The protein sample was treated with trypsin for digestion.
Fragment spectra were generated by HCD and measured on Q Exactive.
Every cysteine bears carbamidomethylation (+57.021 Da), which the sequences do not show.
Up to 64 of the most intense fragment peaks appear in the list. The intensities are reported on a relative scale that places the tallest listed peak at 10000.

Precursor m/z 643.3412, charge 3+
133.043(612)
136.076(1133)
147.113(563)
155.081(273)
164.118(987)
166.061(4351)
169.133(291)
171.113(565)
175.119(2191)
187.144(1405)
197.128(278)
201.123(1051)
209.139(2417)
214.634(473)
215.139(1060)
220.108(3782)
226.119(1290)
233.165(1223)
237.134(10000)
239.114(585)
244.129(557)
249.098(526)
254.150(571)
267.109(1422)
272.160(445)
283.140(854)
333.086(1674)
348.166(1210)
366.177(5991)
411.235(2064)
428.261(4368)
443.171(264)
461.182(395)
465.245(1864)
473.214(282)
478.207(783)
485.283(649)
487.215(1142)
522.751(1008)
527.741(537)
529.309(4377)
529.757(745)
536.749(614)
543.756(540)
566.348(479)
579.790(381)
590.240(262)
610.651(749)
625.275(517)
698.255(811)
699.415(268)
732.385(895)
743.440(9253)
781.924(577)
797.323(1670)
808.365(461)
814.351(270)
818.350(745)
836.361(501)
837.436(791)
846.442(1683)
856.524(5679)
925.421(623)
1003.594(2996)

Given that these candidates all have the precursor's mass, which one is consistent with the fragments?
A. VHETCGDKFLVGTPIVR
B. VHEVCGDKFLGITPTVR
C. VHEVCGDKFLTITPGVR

The peptide is VHEVCGDKFLTITPGVR (C). Count the b and y ions that match: 5 for A, 15 for B and 18 for C.

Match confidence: 99%
Assigned peaks: 133.043 (C(cam) immonium); 155.081 (internal PG); 175.119 (y1); 187.144 (internal LT-CO); 197.128 (internal LT-H2O); 209.139 (a2); 214.634 (y4 2+); 215.139 (internal LT); 237.134 (b2); 239.114 (internal HE-CO); 244.129 (internal DK); 249.098 (internal HE-H2O); 254.150 (internal PGV); 267.109 (internal HE); 333.086 (internal CGD); 348.166 (b3-H2O); 366.177 (b3); 411.235 (y4-NH3); 428.261 (y4); 461.182 (internal CGDK); 465.245 (b4); 527.741 (b9-H2O 2+); 529.309 (y5); 536.749 (b9 2+); 566.348 (y10 2+); 625.275 (b5); 732.385 (y13 2+); 743.440 (y7); 781.924 (y14 2+); 797.323 (b7); 837.436 (y15-H2O 2+); 846.442 (y15 2+); 856.524 (y8); 925.421 (b8); 1003.594 (y9)